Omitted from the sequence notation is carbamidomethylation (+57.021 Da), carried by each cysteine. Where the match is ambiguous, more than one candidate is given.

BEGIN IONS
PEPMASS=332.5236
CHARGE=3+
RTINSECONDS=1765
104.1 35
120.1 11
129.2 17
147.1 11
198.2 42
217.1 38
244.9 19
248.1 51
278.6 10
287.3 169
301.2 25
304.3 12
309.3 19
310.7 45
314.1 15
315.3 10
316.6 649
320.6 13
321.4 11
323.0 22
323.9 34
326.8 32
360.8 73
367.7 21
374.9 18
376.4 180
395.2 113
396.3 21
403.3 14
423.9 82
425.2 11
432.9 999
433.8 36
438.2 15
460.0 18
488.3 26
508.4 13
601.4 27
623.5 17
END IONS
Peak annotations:
198.2: y3(2+)
217.1: a2
248.1: y2
301.2: b5(2+)
376.4: y6(2+)
395.2: y3
396.3: y3+i
423.9: y7-18(2+)
432.9: y7(2+)
488.3: b4
601.4: b5
Putative peptide: MLKDIFTK, 0.99
Precursor error: -3.2 ppm | Explained intensity: 54% | Bond coverage: 5 of 7 | Protein match: Acetyl-coenzyme A carboxylase carboxyl transferase subunit beta (accD, C0SP93) | Position in protein: 1-8 | Order not fixed by the main ion series: K3-D4, T7-K8

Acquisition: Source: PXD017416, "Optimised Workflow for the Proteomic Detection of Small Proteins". The sample was prepared from Bacillus subtilis subsp. subtilis str. 168. The sample: strain: 168 trp+; material: cells (intracellular proteins); extract: Arg-C digest; method: LTQ Orbitrap Elite, CID. Tandem mass spectra were obtained by CID. Fragment masses are of low resolution, good to about 0.5 m/z.